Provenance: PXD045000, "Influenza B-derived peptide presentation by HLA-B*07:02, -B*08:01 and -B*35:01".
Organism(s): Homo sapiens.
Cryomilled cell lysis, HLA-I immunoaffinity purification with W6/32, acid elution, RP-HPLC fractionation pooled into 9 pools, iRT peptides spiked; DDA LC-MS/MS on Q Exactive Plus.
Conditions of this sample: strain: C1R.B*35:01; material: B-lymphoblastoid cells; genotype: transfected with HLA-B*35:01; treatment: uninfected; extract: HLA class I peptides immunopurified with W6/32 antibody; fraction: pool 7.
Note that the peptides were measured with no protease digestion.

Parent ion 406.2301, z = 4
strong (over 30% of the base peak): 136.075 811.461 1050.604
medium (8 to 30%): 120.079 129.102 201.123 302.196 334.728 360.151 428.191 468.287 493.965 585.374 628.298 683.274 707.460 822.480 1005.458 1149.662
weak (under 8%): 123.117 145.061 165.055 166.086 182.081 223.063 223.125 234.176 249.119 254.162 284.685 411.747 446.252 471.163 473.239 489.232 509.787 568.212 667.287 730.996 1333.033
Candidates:
* SGSQIVDIDKRKYL 99%
Precursor mass error: +4.8 ppm; Cleavages seen: 7 of 13; Species: Homo sapiens; Observed mass: 1620.891 Da; Order taken from the database: S1-G2, S3-Q4, K10-L14
Peak annotations: 1050.60: y8 | 136.08: immonium Y | 1149.66: y9 | 822.48: y6 | 360.15: b4 | 707.46: y5 | 468.29: y7²⁺ | 411.75: y6²⁺ | 145.06: b2 | 473.24: b5